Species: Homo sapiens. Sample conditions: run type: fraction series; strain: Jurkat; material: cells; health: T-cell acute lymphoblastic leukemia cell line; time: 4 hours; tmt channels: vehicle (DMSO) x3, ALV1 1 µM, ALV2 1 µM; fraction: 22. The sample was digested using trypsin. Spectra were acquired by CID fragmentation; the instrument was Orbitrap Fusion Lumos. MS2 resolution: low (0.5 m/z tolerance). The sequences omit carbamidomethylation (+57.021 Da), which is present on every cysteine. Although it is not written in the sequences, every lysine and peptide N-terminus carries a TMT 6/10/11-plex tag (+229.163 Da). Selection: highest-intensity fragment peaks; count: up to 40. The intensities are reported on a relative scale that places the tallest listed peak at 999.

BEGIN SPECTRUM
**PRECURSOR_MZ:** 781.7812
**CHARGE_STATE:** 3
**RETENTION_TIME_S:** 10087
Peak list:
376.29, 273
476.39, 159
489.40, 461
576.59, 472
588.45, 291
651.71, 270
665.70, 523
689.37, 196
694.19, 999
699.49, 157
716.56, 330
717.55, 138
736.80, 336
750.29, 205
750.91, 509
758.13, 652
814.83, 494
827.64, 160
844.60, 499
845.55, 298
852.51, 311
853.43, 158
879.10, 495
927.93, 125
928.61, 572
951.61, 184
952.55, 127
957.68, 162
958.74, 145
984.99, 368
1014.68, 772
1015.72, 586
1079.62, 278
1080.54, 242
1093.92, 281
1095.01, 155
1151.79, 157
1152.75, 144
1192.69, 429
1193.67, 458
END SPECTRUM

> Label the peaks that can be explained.
y1+ +K: 376.29
y2+ +L: 489.40
y3+ +V: 588.45
y4+ +Q: 716.56
y5+ +Q: 844.60
y6+ +I: 957.68
y7+ +G: 1014.68
y8+ +H: 1151.79
y8++: 576.59
b4+: 689.37
b5+ +Y: 852.51
b6+ +V: 951.61
b6++: 476.39
b7+ +Q: 1079.62
b8+ +L: 1192.69
b9++ +H: 665.70
b10++ +G: 694.19
b11++ +I: 750.29
b12++ +Q: 814.83
b14++ +QV: 927.93
b15++ +L: 984.99
y4-NH3+: 699.49
y4+ isotope: 717.55
y5+ isotope: 845.55
b5+ isotope: 853.43
b6+ isotope: 952.55
y7+ isotope: 1015.72
b7+ isotope: 1080.54
y8+ isotope: 1152.75

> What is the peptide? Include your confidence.
GCELYVQLHGIQQVLK [confident]

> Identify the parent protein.
cAMP-dependent protein kinase type I-beta regulatory subunit (PRKAR1B, P31321), residues 17 to 32.